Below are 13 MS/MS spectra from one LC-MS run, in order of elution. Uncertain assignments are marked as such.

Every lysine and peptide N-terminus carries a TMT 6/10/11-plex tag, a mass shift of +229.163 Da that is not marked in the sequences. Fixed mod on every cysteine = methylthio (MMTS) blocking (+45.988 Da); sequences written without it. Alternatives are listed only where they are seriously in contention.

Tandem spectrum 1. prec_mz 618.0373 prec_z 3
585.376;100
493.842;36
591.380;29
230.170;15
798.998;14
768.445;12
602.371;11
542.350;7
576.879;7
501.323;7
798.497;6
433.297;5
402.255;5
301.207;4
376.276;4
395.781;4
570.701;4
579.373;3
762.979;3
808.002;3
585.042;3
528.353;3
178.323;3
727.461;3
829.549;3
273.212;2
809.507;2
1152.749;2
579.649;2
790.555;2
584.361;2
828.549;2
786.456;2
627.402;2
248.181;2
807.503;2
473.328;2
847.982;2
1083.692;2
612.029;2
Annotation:
376.276 y1
433.297 y2
790.555 y3
395.781 y3^2+
493.842 y5^2+
301.207 b1
402.255 b2
501.323 b3
602.371 b4
528.353 y6-H3PO4^2+
1152.749 y7-H3PO4
576.879 y7-H3PO4^2+
627.402 y8-H3PO4^2+
727.461 y10-H3PO4^2+
584.361 b4-H2O
768.445 b6-H3PO4
273.212 a1
473.328 a3
585.376 prec-H3PO4^3+
612.029 prec-H2O^3+
230.170 tag ion
Likeliest peptide: ATVTPS[+79.9663]PVKGK
Confidence in the match: 99%

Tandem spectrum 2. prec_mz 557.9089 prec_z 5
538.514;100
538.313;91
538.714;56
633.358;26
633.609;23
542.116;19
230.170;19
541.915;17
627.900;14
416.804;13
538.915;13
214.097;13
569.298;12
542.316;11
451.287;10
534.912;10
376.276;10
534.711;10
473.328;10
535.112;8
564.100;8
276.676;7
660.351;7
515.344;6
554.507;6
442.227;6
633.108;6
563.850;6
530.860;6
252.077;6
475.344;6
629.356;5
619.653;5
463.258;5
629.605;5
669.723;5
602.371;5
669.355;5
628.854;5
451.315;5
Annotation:
376.276 y1
475.344 y2
416.804 y3^2+
530.860 y5^2+
602.371 y9^3+
669.723 y11^3+
276.676 b3-H3PO4^2+
442.227 b6-H3PO4^2+
538.313 prec-H3PO4^5+
554.507 prec-NH3^5+
230.170 tag ion
538.514 prec-H3PO4^5+ M+1
538.714 prec-H3PO4^5+ M+2
538.915 prec-H3PO4^5+ M+3
Likeliest peptide: RPS[+79.9663]ESDKEEELDKVK
Confidence in the match: 75%
Close rivals: RPSES[+79.9663]DKEEELDKVK (prob. 20%)
The doubt is over which residue is modified.

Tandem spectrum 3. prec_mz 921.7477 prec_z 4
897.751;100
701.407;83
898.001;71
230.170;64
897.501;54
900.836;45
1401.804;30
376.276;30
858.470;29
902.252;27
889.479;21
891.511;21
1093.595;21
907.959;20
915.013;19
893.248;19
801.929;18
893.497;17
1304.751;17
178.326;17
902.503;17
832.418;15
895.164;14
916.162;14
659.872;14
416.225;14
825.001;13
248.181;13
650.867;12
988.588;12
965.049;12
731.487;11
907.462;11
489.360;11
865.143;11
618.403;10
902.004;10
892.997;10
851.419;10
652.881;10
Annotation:
416.225 y4
1304.751 y10
652.881 y10^2+
1401.804 y11
701.407 y11^2+
907.462 b14^2+
650.867 b9-H3PO4^2+
801.929 b13-H3PO4^2+
858.470 b14-H3PO4^2+
915.013 b15-H3PO4^2+
230.170 tag ion
907.959 b14^2+ M+1
Likeliest peptide: ATNS[+79.9663]VGSKDSSGALIVQEPPSFVTKPGSR
Confidence in the match: 45%
Close rivals: AT[+79.9663]NSVGSKDSSGALIVQEPPSFVTKPGSR (prob. 20%); ATNSVGSKDSS[+79.9663]GALIVQEPPSFVTKPGSR (prob. 10%); ATNSVGS[+79.9663]KDSSGALIVQEPPSFVTKPGSR (prob. 10%)
The doubt is over which residue is modified.

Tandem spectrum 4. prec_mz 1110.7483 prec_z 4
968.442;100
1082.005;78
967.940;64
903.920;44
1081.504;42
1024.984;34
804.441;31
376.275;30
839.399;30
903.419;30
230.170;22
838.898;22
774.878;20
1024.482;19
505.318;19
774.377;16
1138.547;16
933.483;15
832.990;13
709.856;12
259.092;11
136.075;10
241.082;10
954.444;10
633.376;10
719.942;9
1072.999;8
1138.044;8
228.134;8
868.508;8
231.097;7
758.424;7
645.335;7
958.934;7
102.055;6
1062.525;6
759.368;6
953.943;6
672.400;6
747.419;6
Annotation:
376.275 y1
505.318 y2
633.376 y3
747.419 y4
804.441 y5
933.483 y6
1062.525 y7
645.335 b7^2+
709.856 b8^2+
774.377 b9^2+
838.898 b10^2+
903.419 b11^2+
967.940 b12^2+
1024.482 b13^2+
1081.504 b14^2+
1138.044 b15^2+
958.934 b12-H2O^2+
1072.999 b14-NH3^2+
228.134 int IN
231.097 int TE
241.082 int EE-H2O
259.092 int EE
102.055 immonium E
136.075 immonium Y
230.170 tag ion
774.878 b9^2+ M+1
839.399 b10^2+ M+1
903.920 b11^2+ M+1
968.442 b12^2+ M+1
1024.984 b13^2+ M+1
1082.005 b14^2+ M+1
1138.547 b15^2+ M+1
Likeliest peptide: GEKEEEEEEEEEINIY[+79.9663]AVTEEESDEEGNQEK
Confidence in the match: 85%
Close rivals: GEKEEEEEEEEEINIYAVTEEES[+79.9663]DEEGNQEK (prob. 10%); GEKEEEEEEEEEINIYAVT[+79.9663]EEESDEEGNQEK (prob. 5%)
The doubt is over which residue is modified.

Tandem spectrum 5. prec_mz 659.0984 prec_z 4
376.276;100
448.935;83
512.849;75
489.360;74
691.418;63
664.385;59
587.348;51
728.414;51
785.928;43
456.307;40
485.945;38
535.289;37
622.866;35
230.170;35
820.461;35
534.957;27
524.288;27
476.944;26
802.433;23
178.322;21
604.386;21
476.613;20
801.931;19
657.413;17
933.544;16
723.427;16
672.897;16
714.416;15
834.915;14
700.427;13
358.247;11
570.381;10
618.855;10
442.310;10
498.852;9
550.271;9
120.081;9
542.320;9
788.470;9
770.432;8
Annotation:
376.276 y1
489.360 y2
358.247 b3^2+
456.307 b5^2+
512.849 b6^2+
587.348 b7^2+
622.866 b8^2+
664.385 b9-H3PO4^2+
728.414 b10-H3PO4^2+
230.170 tag ion
Likeliest peptide: AGKPVICAT[+79.9663]QMLESMIK
Confidence in the match: 85%

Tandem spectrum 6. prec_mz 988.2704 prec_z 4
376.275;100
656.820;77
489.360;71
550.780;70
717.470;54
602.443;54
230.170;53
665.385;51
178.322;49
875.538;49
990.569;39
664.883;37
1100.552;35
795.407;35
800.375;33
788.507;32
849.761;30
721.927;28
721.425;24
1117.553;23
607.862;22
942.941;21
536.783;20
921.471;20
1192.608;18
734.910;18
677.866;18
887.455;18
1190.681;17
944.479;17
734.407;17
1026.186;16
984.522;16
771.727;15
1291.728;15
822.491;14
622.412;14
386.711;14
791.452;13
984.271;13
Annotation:
376.275 y1
489.360 y2
602.443 y3
717.470 y4
788.507 y5
875.538 y6
386.711 b4^2+
1100.552 b7
550.780 b7^2+
656.820 b9^2+
800.375 b12^2+
942.941 b15^2+
771.727 b17^3+
1192.608 b18^2+
795.407 b18^3+
849.761 b19^3+
887.455 b20^3+
230.170 tag ion
Likeliest peptide: QREEQAEPDGTEVADKAAYLTSLNSADLLK
Confidence in the match: 90%

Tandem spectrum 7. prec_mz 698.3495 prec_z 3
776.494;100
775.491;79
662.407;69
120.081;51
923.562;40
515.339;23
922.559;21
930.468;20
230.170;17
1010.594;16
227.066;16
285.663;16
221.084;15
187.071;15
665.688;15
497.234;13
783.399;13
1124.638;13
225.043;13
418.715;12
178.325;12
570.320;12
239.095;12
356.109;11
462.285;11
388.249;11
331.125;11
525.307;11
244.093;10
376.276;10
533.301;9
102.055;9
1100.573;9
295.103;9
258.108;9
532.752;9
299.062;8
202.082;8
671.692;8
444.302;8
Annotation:
533.301 y5
783.399 y7
930.468 y8
1100.573 y10
497.234 b6^2+
532.752 b7^2+
570.320 b3-H3PO4
285.663 b3-H3PO4^2+
665.688 prec-H3PO4^3+
102.055 immonium E
120.081 immonium F
230.170 tag ion
Likeliest peptide: RDS[+79.9663]PVEAVFSYLTGSR
Confidence in the match: 90%

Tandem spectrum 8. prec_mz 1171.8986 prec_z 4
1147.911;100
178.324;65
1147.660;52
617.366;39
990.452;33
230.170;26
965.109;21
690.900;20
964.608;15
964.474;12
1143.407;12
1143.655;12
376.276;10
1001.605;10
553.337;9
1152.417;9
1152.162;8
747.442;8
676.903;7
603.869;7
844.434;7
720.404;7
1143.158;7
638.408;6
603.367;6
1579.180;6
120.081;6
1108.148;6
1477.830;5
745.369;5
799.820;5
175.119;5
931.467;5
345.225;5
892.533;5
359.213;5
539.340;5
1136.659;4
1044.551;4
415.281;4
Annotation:
376.276 y1
539.340 y2
638.408 y3
964.608 y12^2+
799.820 y16^3+
359.213 b1
745.369 b6
844.434 b7
931.467 b8
1044.551 b9
230.170 tag ion
965.109 y12^2+ M+1
Likeliest peptide: EGNASGVSLLEALDTILPPT[+79.9663]RPTDKPLRLPLQDVYK
Confidence in the match: 35%
Close rivals: EGNASGVSLLEALDT[+79.9663]ILPPTRPTDKPLRLPLQDVYK (prob. 30%); EGNASGVSLLEALDTILPPTRPT[+79.9663]DKPLRLPLQDVYK (prob. 20%)
The doubt is over which residue is modified.

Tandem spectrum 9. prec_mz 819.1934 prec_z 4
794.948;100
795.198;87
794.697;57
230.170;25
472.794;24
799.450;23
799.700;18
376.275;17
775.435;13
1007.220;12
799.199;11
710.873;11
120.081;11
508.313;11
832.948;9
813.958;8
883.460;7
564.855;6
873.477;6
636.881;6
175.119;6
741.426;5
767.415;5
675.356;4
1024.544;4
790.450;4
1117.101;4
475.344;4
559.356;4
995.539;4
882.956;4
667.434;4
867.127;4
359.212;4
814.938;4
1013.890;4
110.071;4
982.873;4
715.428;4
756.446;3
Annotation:
175.119 y1
559.356 y5
775.435 y11^2+
832.948 y12^2+
359.212 b1
472.794 b4^2+
508.313 b5^2+
564.855 b6^2+
636.881 b8^2+
1024.544 y17-H3PO4^2+
756.446 b11-H3PO4^2+
813.958 b12-H3PO4^2+
794.697 prec-H3PO4^4+
814.938 prec-NH3^4+
230.170 tag ion
794.948 prec-H3PO4^4+ M+1
795.198 prec-H3PO4^4+ M+2
Likeliest peptide: EIKDAISGVGT[+79.9663]DEKCLIEILASR
Confidence in the match: 65%
Close rivals: EIKDAIS[+79.9663]GVGTDEKCLIEILASR (prob. 25%)
The doubt is over which residue is modified.

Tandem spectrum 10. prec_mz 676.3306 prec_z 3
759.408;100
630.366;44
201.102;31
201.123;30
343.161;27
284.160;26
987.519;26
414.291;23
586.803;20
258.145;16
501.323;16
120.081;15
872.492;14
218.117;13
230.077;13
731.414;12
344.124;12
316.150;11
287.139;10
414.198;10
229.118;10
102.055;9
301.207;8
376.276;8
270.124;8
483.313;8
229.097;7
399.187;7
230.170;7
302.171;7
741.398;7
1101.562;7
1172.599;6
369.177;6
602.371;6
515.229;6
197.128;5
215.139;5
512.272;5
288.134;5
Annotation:
301.207 b1
414.291 b2
501.323 b3
630.366 b4
759.408 b5
872.492 b6
987.519 b7
1101.562 b8
1172.599 b9
201.123 y2-H3PO4
302.171 y3-H3PO4
483.313 b3-H2O
741.398 b5-H2O
602.371 a4
731.414 a5
197.128 int IT-H2O
215.139 int IT
229.118 int LD
230.077 int DN
343.161 int LDN
414.198 int LDNA
102.055 immonium E
230.170 tag ion
Likeliest peptide: AISEELDNALNDITS[+79.9663]L
Confidence in the match: 85%
Close rivals: AISEELDNALNDIT[+79.9663]SL (prob. 10%)
The doubt is over which residue is modified.

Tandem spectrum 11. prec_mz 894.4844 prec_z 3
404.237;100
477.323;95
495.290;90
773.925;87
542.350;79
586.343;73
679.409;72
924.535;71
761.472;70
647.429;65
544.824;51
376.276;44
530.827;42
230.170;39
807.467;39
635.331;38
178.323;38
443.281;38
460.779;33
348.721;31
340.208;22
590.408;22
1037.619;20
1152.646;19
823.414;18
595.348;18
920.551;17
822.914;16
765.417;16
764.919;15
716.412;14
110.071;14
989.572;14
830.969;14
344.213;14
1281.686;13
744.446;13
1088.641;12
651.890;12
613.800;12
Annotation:
376.276 y1
477.323 y2
590.408 y3
647.429 y4
761.472 y5
924.535 y6
1037.619 y7
1152.646 y8
1281.686 y9
344.213 b1
443.281 b2
542.350 b3
679.409 b4
340.208 b4^2+
807.467 b5
404.237 b5^2+
920.551 b6
460.779 b6^2+
822.914 b12^2+
744.446 y5-NH3
989.572 b7-H3PO4
495.290 b7-H3PO4^2+
1088.641 b8-H3PO4
544.824 b8-H3PO4^2+
595.348 b9-H3PO4^2+
635.331 b9-H2O^2+
651.890 b10-H3PO4^2+
716.412 b11-H3PO4^2+
773.925 b12-H3PO4^2+
110.071 immonium H
230.170 tag ion
823.414 b12^2+ M+1
Likeliest peptide: NVVHQLS[+79.9663]VTLEDLYNGITK
Confidence in the match: 99%

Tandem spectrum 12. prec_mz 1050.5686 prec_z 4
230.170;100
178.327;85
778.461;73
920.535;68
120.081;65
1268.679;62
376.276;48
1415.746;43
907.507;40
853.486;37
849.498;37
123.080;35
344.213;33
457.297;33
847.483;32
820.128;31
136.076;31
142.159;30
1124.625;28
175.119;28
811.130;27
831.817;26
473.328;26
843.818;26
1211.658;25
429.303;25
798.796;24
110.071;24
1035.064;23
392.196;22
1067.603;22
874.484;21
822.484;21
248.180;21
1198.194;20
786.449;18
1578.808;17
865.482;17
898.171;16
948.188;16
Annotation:
175.119 y1
778.461 y6
849.498 y7
920.535 y8
1067.603 y9
1124.625 y10
1211.658 y11
1268.679 y12
1415.746 y13
1578.808 y14
344.213 b1
457.297 b2
874.484 b18^3+
429.303 a2
392.196 int PFF
120.081 immonium F
136.076 immonium Y
230.170 tag ion
Likeliest peptide: NLPFSVENKWRLLAM[+15.9949]M[+15.9949]TVYFGSGFAAPFFIVR
Confidence in the match: 85%

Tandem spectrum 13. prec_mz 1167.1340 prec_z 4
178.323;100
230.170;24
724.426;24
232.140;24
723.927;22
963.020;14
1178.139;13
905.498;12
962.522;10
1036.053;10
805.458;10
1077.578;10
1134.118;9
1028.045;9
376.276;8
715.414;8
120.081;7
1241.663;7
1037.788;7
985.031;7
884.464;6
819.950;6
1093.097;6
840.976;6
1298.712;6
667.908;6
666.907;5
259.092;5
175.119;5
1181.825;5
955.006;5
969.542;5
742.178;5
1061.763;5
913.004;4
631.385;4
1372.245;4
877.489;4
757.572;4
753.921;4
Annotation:
175.119 y1
232.140 y2
819.950 y16^2+
884.464 y17^2+
1028.045 y20^2+
1077.578 y21^2+
1134.118 y22^2+
1241.663 y24^2+
631.385 b7^2+
666.907 b8^2+
723.927 b9^2+
805.458 b10^2+
840.976 b11^2+
905.498 b12^2+
962.522 b13^2+
1036.053 b14^2+
715.414 b9-NH3^2+
757.572 a3
120.081 immonium F
230.170 tag ion
724.426 b9^2+ M+1
963.020 b13^2+ M+1
Likeliest peptide: VKVFQSNANYAENFIQSIVSTVEPALRQEATLVVGGDGR
Confidence in the match: 90%

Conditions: Taxon: Mus musculus. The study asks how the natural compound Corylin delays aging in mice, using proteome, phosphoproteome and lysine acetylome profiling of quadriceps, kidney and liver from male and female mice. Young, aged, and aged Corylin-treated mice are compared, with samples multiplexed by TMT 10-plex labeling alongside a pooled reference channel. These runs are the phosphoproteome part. The sample: strain: C57BL/6J; material: quadriceps muscle; extract: TiO2 phosphopeptide enrichment (acetyl-lysine flow-through); sex: male; mixed groups: young, aged, aged + Corylin, pooled reference. For digestion, trypsin was used. Acquired on Orbitrap Fusion Lumos.